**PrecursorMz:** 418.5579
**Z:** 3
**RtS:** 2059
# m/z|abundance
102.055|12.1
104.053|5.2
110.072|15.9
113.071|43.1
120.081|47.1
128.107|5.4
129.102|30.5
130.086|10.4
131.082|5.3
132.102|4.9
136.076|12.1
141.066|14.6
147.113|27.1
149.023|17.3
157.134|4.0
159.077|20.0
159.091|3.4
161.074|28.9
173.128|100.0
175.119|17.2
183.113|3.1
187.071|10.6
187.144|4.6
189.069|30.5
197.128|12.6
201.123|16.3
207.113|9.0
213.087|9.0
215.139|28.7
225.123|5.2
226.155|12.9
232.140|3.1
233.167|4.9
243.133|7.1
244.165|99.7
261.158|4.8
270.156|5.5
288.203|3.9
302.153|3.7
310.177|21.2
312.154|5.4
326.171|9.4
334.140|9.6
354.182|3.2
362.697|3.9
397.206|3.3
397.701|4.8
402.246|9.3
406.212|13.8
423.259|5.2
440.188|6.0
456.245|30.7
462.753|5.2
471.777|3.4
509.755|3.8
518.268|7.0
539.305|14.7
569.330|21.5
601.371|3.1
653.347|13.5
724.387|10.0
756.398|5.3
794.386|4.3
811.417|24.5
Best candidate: SLELSANHNIR, 99%
Mods: none
Precursor error: -0.4 ppm
Intensity explained: 32%
Backbone bonds with an ion: 9 of 10
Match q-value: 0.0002
Precursor neutral mass: 1252.652 Da
Order not fixed by the main ion series: S1-L2
Peak assignments: 102.055 [imm E], 110.072 [imm H], 173.128 [a2], 175.119 [y1], 183.113 [b2-H2O], 201.123 [b2], 270.156 [y4 2+], 288.203 [y2], 312.154 [b3-H2O], 354.182 [y6-NH3 2+], 362.697 [y6 2+], 397.206 [y7-H2O 2+], 397.701 [y7-NH3 2+], 402.246 [y3], 406.212 [y7 2+], 462.753 [y8 2+], 518.268 [y9-H2O 2+], 539.305 [y4], 653.347 [y5], 724.387 [y6], 794.386 [y7-NH3], 811.417 [y7]

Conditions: Sample origin: Drosophila melanogaster. The peptides come from proteins digested with trypsin. Tandem mass spectra were obtained on Q Exactive by means of HCD fragmentation.